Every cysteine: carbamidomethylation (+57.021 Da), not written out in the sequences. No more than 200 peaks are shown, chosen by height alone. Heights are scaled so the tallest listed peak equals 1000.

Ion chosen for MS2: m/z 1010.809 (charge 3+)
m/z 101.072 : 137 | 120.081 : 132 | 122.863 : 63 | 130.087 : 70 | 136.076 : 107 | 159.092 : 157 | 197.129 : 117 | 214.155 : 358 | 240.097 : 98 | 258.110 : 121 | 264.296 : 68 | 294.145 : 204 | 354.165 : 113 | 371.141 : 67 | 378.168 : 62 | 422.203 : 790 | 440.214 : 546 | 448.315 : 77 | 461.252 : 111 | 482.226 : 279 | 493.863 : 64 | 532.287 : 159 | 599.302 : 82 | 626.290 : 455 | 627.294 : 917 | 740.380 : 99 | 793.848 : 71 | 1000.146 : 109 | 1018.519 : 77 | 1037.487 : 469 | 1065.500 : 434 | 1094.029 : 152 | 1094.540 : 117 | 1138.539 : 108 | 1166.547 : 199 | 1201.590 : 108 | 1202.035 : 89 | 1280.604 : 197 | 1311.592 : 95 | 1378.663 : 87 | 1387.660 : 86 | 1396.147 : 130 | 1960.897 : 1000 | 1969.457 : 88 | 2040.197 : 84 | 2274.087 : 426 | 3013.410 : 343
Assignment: [Gln->pyro-Glu]-QIEQM[Oxidation]QSLISDAEERGEQALQDAWQK
P(correct): 0.90
Mods: cyclisation to pyroglutamate on the N-terminus and oxidation on M5
Molecular formula: C127H200N36O48S
Calculated mass: 3029.4036 Da
Matched intensity: 33%
Cleavages seen: 9 of 25
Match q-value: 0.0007
Neutral mass: 3029.405 Da
Annotated peaks:
mz,ion
461.252,y3
532.287,y4
1960.897,y17
1037.487,y18^2+
1094.029,y19^2+
2274.087,y20
1201.590,y21^2+
354.165,b3
482.226,b4
130.087,y1-NH3
197.129,a2
101.072,Q immonium
159.092,W immonium

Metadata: The analysed material came from Trypanosoma brucei. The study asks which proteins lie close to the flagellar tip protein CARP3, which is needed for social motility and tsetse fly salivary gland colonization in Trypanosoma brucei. Experimental condition: material: cells; time: bloodstream form. Digested with trypsin. Instrument: Q Exactive. The peak lists were processed by MaxQuant, which moves fragments of known charge to their 1+ m/z.